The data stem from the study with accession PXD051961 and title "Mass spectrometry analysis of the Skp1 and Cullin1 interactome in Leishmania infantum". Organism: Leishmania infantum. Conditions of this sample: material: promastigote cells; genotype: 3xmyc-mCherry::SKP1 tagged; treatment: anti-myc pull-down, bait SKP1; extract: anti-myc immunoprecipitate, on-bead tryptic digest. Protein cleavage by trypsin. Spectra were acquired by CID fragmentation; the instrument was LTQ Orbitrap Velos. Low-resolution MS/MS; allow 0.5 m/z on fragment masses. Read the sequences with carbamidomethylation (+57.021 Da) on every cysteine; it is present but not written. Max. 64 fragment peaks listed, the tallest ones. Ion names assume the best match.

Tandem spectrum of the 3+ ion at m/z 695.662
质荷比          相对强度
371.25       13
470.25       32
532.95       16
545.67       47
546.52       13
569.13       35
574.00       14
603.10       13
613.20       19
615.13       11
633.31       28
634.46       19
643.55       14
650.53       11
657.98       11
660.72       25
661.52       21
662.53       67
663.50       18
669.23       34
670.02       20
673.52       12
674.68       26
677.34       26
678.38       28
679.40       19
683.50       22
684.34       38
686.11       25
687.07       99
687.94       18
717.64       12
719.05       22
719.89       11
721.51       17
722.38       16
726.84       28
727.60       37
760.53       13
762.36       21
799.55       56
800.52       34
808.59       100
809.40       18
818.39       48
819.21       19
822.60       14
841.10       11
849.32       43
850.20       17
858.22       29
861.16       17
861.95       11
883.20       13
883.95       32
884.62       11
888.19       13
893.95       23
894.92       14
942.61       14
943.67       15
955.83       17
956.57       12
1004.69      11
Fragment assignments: 371.25 [b4] | 470.25 [b5] | 532.95 [y10 2+] | 633.31 [b6] | 662.53 [y12 2+] | 721.51 [y6] | 726.84 [y13 2+] | 762.36 [b7] | 808.59 [y14 2+] | 822.60 [y7] | 858.22 [y15 2+]
Call: GVDVVYECVGGQTFNDAVR
Probability: 90%
Modifications: only the fixed ones | Elemental formula: C89H137N25O31S | Calculated monoisotopic mass: 2083.9633 Da | Matched intensity: 23% | Bond coverage: 7 of 18 | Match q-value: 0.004 | Measured neutral mass: 2083.964 Da | Residues whose order the peaks leave open: G1-V4, C8-V9, G10-Q12, F14-R19